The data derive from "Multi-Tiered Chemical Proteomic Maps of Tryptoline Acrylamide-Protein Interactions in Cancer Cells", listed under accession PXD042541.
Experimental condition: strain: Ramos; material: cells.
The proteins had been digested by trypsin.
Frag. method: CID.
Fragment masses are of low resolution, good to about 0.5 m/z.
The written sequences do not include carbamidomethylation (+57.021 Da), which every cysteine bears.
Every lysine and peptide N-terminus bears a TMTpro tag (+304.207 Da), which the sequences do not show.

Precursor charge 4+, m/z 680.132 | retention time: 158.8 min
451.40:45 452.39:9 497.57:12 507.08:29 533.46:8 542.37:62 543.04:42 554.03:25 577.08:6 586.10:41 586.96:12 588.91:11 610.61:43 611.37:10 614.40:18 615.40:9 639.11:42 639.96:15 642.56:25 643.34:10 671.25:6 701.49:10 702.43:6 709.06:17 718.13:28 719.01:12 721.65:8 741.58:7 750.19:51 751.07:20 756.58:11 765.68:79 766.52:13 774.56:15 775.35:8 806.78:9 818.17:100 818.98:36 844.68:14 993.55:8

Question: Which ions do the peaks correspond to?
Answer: 451.40 [y1 +K]; 614.40 [y2 +Y]; 701.49 [y3 +S]; 507.08 [y6^2 +PLT]; 542.37 [y7^2 +A]; 586.10 [y8^2 +S]; 642.56 [y9^2 +L]; 721.65 [y11^2 +AS]; 750.19 [y12^2 +G]; 806.78 [y13^2 +L]; 993.55 [b6]; 718.13 [b11^2]; 774.56 [b12^2 +L]; 818.17 [b13^2 +S]; 709.06 [b11-H2O^2]; 765.68 [b12-H2O^2]; 844.68 [b14-H2O^2]; 452.39 [y1 M+1]; 615.40 [y2 M+1]; 702.43 [y3 M+1]

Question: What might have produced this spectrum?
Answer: ELMGEEILGASLSAPLTSYK, confident

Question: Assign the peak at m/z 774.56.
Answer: m/z 774.56 represents b12^2, namely the first 12 residues (ELMGEEILGASL), charge 2+.